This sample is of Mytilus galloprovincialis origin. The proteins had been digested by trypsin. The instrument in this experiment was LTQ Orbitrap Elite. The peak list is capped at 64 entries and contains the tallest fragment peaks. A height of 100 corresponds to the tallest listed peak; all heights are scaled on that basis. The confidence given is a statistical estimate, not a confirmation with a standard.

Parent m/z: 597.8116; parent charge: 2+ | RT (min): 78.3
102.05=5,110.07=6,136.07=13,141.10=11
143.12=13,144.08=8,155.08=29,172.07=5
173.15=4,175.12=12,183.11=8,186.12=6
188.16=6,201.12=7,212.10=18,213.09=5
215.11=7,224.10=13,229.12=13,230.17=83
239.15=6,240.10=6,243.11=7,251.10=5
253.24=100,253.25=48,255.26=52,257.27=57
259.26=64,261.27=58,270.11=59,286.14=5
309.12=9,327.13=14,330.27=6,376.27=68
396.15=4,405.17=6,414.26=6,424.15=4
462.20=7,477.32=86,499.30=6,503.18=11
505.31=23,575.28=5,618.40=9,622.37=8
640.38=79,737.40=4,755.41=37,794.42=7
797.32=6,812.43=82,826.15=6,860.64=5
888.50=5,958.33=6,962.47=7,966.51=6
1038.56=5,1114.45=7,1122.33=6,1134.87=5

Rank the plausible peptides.
LDGPGDYTK(+229.16)
Estimated confidence: 0.99

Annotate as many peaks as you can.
{"136.07": "imm Y", "201.12": "a_2", "212.10": "int. GPG", "229.12": "b_2", "230.17": "tag ion", "270.11": "int. DGP", "286.14": "b_3", "327.13": "int. DGPG", "376.27": "y_1", "477.32": "y_2", "622.37": "y_3-H2O", "640.38": "y_3", "737.40": "y_4-H2O", "755.41": "y_4", "794.42": "y_5-H2O", "812.43": "y_5", "966.51": "y_7"}

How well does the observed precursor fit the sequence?
Error in ppm: -3.7 (calculated m/z 597.8138).